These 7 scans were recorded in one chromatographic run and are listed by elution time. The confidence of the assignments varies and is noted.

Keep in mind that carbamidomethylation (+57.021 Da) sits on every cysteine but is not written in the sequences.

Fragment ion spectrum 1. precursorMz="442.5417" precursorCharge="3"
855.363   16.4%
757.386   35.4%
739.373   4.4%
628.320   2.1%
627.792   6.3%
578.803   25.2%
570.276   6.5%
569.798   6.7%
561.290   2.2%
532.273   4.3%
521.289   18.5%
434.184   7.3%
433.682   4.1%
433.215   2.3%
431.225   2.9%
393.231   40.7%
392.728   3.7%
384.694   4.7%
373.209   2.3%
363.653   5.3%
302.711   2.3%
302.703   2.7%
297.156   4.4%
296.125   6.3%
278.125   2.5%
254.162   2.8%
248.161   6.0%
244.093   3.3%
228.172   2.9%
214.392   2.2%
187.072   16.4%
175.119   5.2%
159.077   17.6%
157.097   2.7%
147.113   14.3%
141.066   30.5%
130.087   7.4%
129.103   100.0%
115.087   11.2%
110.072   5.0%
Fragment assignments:
| m/z | ion |
|---|---|
| 147.113 | y1 |
| 248.161 | y2 |
| 855.363 | y7 |
| 570.276 | y10 2+ |
| 627.792 | y11 2+ |
| 187.072 | b2 |
| 244.093 | b3 |
| 129.103 | y1-H2O |
| 130.087 | y1-NH3 |
| 431.225 | y4-H3PO4 |
| 532.273 | y5-H3PO4 |
| 757.386 | y7-H3PO4 |
| 521.289 | y10-H3PO4 2+ |
| 578.803 | y11-H3PO4 2+ |
| 159.077 | a2 |
| 157.097 | int(GV) |
| 228.172 | int(VK) |
Candidate: ADGVKPQTNS(ph)TK
Reliability: 0.75
Alternatives: ADGVKPQT(ph)NSTK - 0.20

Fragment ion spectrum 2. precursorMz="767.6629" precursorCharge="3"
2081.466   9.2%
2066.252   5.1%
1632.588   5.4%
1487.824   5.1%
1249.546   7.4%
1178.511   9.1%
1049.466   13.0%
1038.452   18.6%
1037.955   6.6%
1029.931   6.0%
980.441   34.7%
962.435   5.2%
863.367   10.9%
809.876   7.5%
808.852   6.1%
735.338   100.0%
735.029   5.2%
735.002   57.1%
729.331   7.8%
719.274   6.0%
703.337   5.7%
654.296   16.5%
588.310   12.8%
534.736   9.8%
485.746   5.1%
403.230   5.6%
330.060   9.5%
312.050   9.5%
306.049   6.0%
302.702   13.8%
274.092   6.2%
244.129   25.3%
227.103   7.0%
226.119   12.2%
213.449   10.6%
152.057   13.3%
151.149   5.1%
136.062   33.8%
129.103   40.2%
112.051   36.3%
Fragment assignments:
| m/z | ion |
|---|---|
| 403.230 | y4 |
| 588.310 | y6 |
| 703.337 | y7 |
| 863.367 | y8 |
| 962.435 | y9 |
| 1049.466 | y10 |
| 1178.511 | y11 |
| 1249.546 | y12 |
| 244.129 | b2 |
| 129.103 | y1-H2O |
| 809.876 | y16-H3PO4 2+ |
| 980.441 | y19-H3PO4 2+ |
| 1037.955 | y20-H3PO4 2+ |
| 226.119 | b2-H2O |
| 227.103 | b2-NH3 |
| 735.002 | p-H3PO4 3+ |
| 735.338 | p-H3PO4 3+ isotope |
Candidate: KDPEDTAS(ph)KAESVCDGQAGQK
Reliability: 0.70
Alternatives: KDPEDT(ph)ASKAESVCDGQAGQK - 0.30

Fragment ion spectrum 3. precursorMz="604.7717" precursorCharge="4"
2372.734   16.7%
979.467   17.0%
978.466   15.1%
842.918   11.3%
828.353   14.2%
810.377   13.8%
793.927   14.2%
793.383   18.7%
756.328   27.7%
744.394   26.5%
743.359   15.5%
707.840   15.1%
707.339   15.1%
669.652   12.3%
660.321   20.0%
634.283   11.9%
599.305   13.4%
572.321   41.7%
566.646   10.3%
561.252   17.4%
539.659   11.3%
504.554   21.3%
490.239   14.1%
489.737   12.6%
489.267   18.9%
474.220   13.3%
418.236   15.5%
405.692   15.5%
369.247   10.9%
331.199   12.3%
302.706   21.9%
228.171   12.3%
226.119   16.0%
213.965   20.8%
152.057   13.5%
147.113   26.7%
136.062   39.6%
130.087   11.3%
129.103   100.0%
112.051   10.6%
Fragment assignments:
| m/z | ion |
|---|---|
| 147.113 | y1 |
| 331.199 | y3 |
| 810.377 | y7 |
| 405.692 | y7 2+ |
| 634.283 | y12 2+ |
| 756.328 | y14 2+ |
| 504.554 | y14 3+ |
| 828.353 | y16 2+ |
| 474.220 | b4 |
| 561.252 | b5 |
| 660.321 | b6 |
| 129.103 | y1-H2O |
| 130.087 | y1-NH3 |
| 707.339 | y14-H3PO4 2+ |
| 226.119 | b2-H2O |
| 743.359 | b7-H2O |
| 707.840 | y14-H3PO4 2+ isotope |
Candidate: DKTESVTSGPM(ox)SPEGSPS(ph)KSPSK
Reliability: 0.60
Alternatives: DKTESVTSGPM(ox)SPEGSPSKS(ph)PSK - 0.25

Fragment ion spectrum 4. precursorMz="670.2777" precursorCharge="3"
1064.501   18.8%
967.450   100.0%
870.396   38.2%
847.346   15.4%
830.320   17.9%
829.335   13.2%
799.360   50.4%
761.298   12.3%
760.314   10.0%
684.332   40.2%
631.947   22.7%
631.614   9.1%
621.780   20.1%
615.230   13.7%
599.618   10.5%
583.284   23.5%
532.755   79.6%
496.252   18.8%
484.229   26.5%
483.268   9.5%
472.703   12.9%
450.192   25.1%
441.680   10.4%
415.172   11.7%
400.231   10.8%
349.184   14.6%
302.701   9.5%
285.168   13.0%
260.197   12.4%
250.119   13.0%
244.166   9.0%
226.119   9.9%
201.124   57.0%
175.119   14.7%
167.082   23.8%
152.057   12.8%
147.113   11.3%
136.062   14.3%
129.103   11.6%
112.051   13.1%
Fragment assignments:
| m/z | ion |
|---|---|
| 175.119 | y1 |
| 349.184 | y3 |
| 496.252 | y4 |
| 583.284 | y5 |
| 684.332 | y6 |
| 799.360 | y7 |
| 870.396 | y8 |
| 967.450 | y9 |
| 484.229 | y9 2+ |
| 1064.501 | y10 |
| 532.755 | y10 2+ |
| 285.168 | b2 |
| 760.314 | b6-H2O |
| 761.298 | b6-NH3 |
| 847.346 | b7-H3PO4 |
| 472.703 | b8-H3PO4 2+ |
Candidate: QRS(ph)PTQS(ph)PPADTSFSSR
Reliability: 0.85
Alternatives: QRS(ph)PT(ph)QSPPADTSFSSR - 0.10; QRSPT(ph)QS(ph)PPADTSFSSR - 0.05

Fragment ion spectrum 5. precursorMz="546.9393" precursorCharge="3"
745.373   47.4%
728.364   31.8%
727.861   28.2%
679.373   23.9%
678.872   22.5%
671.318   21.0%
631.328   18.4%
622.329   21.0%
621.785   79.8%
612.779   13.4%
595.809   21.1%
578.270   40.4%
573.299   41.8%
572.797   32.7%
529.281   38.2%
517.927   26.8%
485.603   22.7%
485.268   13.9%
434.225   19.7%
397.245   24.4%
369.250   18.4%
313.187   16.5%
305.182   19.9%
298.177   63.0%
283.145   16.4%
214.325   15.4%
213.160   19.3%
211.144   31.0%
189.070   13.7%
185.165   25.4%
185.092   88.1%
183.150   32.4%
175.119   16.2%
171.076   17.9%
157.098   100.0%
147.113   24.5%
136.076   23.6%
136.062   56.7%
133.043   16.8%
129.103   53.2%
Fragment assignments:
| m/z | ion |
|---|---|
| 147.113 | y1 |
| 305.182 | y3 |
| 434.225 | y4 |
| 578.270 | y10 2+ |
| 621.785 | y11 2+ |
| 671.318 | y12 2+ |
| 727.861 | y13 2+ |
| 517.927 | y14 3+ |
| 185.092 | b2 |
| 298.177 | b3 |
| 397.245 | b4 |
| 129.103 | y1-H2O |
| 745.373 | y7-H3PO4 |
| 529.281 | y10-H3PO4 2+ |
| 572.797 | y11-H3PO4 2+ |
| 612.779 | y11-H2O 2+ |
| 622.329 | y12-H3PO4 2+ |
| 678.872 | y13-H3PO4 2+ |
| 157.098 | a2 |
| 369.250 | a4 |
| 183.150 | int(PL-CO) |
| 185.165 | int(LV-CO) |
| 211.144 | int(PL) |
| 213.160 | int(LV) |
| 313.187 | int(PSK) |
| 573.299 | y11-H3PO4 2+ isotope |
| 679.373 | y13-H3PO4 2+ isotope |
| 728.364 | y13 2+ isotope |
Candidate: SPLVSPSKS(ph)LEEGTK
Reliability: 0.95
Alternatives: nothing close

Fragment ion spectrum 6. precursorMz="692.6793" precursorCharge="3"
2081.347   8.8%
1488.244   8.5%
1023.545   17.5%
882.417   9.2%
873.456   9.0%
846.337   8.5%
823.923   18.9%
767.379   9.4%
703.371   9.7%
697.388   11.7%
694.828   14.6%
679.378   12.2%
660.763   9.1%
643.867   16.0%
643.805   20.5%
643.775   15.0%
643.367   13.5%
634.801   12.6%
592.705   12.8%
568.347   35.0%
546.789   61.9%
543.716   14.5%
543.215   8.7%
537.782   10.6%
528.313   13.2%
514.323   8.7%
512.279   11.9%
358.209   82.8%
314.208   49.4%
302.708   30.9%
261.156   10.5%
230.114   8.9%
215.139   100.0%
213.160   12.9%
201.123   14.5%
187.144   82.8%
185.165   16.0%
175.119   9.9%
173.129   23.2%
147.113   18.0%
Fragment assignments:
| m/z | ion |
|---|---|
| 147.113 | y1 |
| 261.156 | y3 |
| 358.209 | y4 |
| 568.347 | y6 |
| 697.388 | y7 |
| 1023.545 | y10 |
| 512.279 | y10 2+ |
| 694.828 | y13 2+ |
| 215.139 | b2 |
| 314.208 | b3 |
| 514.323 | b5 |
| 679.378 | y7-H2O |
| 546.789 | y11-H3PO4 2+ |
| 187.144 | a2 |
| 173.129 | int(LS-CO) |
| 185.165 | int(LV-CO) |
| 201.123 | int(LS) |
| 213.160 | int(LV) |
| 230.114 | int(TQ) |
Candidate: TLVLSSSPTS(ph)PTQEPLPGGK
Reliability: 0.95
Alternatives: nothing close

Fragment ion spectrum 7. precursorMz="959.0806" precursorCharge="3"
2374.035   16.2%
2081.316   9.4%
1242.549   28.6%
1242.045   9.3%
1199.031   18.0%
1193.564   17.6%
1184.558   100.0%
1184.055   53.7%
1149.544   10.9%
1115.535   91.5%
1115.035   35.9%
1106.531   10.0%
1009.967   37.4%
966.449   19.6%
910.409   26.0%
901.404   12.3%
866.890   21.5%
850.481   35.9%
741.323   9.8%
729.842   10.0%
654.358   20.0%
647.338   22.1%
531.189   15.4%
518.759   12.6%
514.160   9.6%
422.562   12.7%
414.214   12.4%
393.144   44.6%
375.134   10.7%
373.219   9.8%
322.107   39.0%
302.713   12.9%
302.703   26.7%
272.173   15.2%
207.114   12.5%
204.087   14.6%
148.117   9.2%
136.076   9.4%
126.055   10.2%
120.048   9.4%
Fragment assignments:
| m/z | ion |
|---|---|
| 272.173 | y2 |
| 373.219 | y3 |
| 647.338 | y5 |
| 729.842 | y12 2+ |
| 966.449 | y17 2+ |
| 1009.967 | y18 2+ |
| 1115.035 | y20 2+ |
| 1242.045 | y22 2+ |
| 322.107 | b3 |
| 393.144 | b4 |
| 1149.544 | y21-H3PO4 2+ |
| 375.134 | b4-H2O |
| 136.076 | immonium Y |
| 1115.535 | y20 2+ isotope |
Candidate: SSM(ox)ASS(ph)PISSISADSFYADIDHHTPR
Reliability: 0.90
Alternatives: nothing close

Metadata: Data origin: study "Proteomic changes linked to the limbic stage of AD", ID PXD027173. The sample was sourced from Homo sapiens. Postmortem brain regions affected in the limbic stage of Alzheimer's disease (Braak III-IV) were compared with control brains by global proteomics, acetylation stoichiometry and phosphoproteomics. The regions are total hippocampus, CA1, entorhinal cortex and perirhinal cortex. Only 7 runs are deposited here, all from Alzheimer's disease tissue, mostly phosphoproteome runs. The protease here was trypsin. Acquired on Q Exactive HF with HCD.